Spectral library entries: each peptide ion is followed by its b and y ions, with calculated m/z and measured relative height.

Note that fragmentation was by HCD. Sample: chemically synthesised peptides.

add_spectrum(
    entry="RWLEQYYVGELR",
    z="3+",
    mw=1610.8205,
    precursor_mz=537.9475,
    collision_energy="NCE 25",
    peakList=[(175.119, 0.03, "y1"), (287.171, 0.10, "y5++"), (288.203, 0.11, "y2"), (293.161, 0.03, "b4++"), (343.188, 0.02, "b2"), (357.190, 0.10, "b5++"), (368.703, 0.05, "y6++"), (417.246, 0.05, "y3"), (438.722, 0.11, "b6++"), (450.235, 0.02, "y7++"), (456.272, 0.10, "b3"), (474.267, 1.00, "y4"), (514.264, 0.01, "y8++"), (520.253, 0.08, "b7++"), (569.788, 0.01, "b8++"), (573.336, 0.88, "y5"), (585.314, 0.21, "b4"), (713.373, 0.66, "b5"), (719.362, 0.01, "b11++"), (736.399, 0.47, "y6"), (876.436, 0.69, "b6"), (899.462, 0.15, "y7"), (1039.500, 0.27, "b7")]
)

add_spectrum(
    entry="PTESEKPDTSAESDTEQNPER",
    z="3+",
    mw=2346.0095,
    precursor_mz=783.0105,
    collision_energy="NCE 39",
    peakList=[(175.119, 0.62, "y1"), (199.108, 0.56, "b2"), (328.150, 0.24, "b3"), (385.190, 0.08, "b7++"), (401.214, 1.00, "y3"), (415.182, 0.10, "b4"), (515.257, 0.59, "y4"), (544.225, 0.31, "b5"), (643.316, 0.78, "y5"), (672.320, 0.15, "b6"), (772.358, 0.46, "y6"), (873.406, 1.00, "y7"), (884.400, 0.09, "b8"), (988.433, 0.53, "y8"), (1075.465, 0.88, "y9"), (1143.516, 0.07, "b11"), (1204.508, 0.37, "y10"), (1275.545, 0.24, "y11"), (1362.577, 0.17, "y12"), (1578.651, 0.10, "y14"), (1675.704, 0.25, "y15")]
)

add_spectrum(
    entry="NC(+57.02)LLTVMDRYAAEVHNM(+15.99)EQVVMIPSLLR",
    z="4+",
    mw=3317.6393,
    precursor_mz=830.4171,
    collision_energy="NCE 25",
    peakList=[(175.119, 0.05, "y1"), (275.081, 0.40, "b2"), (293.190, 0.22, "y5++"), (349.732, 0.05, "y6++"), (388.165, 0.23, "b3"), (488.319, 0.05, "y4"), (501.249, 0.07, "b4"), (585.372, 1.00, "y5"), (698.456, 0.19, "y6"), (764.678, 0.12, "b19+++"), (773.410, 0.04, "y13++"), (791.412, 0.05, "y20+++"), (797.701, 0.06, "b20+++"), (829.496, 0.41, "y7"), (873.434, 0.07, "y22+++"), (891.474, 0.06, "y15++"), (906.457, 0.07, "y23+++"), (928.565, 0.18, "y8"), (977.834, 0.15, "y25+++"), (1015.529, 0.31, "y26+++"), (1082.485, 0.09, "b18++"), (1108.564, 0.04, "y19++"), (1146.514, 0.21, "b19++"), (1196.048, 0.22, "b20++"), (1245.582, 0.13, "b21++"), (1311.103, 0.15, "b22++")]
)